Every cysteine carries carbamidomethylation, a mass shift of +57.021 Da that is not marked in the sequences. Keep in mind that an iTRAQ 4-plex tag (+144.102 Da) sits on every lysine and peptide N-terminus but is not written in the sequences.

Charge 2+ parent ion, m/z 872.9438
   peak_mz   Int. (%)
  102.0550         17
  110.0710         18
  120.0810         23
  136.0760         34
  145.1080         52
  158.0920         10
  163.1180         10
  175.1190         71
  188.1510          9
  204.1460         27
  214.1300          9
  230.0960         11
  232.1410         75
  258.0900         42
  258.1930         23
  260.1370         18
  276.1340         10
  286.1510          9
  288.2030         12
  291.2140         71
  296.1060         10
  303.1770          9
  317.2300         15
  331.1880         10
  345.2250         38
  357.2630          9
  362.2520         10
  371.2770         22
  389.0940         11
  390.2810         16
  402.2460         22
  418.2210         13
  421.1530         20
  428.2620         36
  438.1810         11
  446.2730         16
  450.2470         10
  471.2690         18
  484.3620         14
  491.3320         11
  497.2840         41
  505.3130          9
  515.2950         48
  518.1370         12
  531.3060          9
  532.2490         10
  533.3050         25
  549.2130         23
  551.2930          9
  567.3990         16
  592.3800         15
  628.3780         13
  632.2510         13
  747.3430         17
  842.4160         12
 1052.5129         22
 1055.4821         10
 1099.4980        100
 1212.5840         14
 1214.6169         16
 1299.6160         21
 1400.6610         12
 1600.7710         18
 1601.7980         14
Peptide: SLTSLPCYQTFQR, probability 99%
Mods: only the fixed ones; Calculated mass: 1743.8736 Da; Intensity explained: 58%; Taxon: Mus musculus; Observed mass: 1743.873 Da; Order not shown by the fragments: P6-C7, Y8-Q9
Assignments: 120.0810 is immonium F; 136.0760 is immonium Y; 145.1080 is whole tag; 158.0920 is y(1)-NH3; 175.1190 is y(1); 204.1460 is a(1); 230.0960 is internal PC-CO; 232.1410 is b(1); 258.0900 is internal PC; 276.1340 is internal FQ; 286.1510 is y(2)-NH3; 303.1770 is y(2); 317.2300 is a(2); 345.2250 is b(2); 421.1530 is internal PCY; 428.2620 is b(3)-H2O; 446.2730 is b(3); 450.2470 is y(3); 505.3130 is a(4); 515.2950 is b(4)-H2O; 533.3050 is b(4); 549.2130 is internal PCYQ; 551.2930 is y(4); 628.3780 is b(5)-H2O; 842.4160 is y(6); 1099.4980 is y(8); 1212.5840 is y(9); 1299.6160 is y(10); 1400.6610 is y(11)

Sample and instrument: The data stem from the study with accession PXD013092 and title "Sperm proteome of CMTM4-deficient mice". The sample was prepared from Mus musculus. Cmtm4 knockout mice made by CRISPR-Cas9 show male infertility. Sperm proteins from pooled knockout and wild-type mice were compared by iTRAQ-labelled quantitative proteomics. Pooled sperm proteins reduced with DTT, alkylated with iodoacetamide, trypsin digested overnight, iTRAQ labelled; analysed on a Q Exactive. Sample conditions: material: sperm; itraq mix: Cmtm4 knockout and wild type. Proteolysis was carried out with trypsin. Tandem mass spectra were obtained on Q Exactive.